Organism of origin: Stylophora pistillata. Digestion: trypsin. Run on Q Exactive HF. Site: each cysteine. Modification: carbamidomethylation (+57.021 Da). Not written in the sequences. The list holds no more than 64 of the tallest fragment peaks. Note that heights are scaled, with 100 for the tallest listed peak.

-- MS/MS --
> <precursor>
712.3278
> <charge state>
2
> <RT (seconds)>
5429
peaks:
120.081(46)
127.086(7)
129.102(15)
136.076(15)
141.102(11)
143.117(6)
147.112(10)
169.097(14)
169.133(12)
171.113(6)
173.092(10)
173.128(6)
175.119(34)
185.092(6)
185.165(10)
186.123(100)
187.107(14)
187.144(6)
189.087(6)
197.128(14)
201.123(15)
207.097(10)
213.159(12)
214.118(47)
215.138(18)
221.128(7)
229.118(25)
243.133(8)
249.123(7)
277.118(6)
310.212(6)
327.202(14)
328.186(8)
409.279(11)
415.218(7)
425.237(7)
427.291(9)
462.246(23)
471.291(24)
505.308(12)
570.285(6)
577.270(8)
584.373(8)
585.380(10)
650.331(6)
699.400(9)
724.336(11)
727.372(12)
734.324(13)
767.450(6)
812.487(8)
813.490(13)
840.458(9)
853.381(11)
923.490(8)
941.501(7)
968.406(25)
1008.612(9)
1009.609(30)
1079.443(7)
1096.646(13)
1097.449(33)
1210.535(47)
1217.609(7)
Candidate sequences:
1) NVLEDEFDWTR (confidence 0.99)
Chemical formula: C63H90N16O22
Intensity explained: 50%
Backbone bonds with an ion: 8 of 10
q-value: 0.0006
Organism: Stylophora pistillata
Precursor neutral mass: 1422.641 Da
Order not shown by the fragments: N1-V2, W9-T10
Marked peaks: 120.081 immonium F, 175.119 y1, 185.165 int(VL-28), 186.123 a2, 213.159 int(VL), 214.118 b2, 215.138 int(LE-28), 243.133 int(LE), 249.123 int(EF-28), 277.118 int(EF), 327.202 b3, 462.246 y3, 577.270 y4, 724.336 y5, 853.381 y6, 968.406 y7, 1079.443 y8-18, 1097.449 y8, 1210.535 y9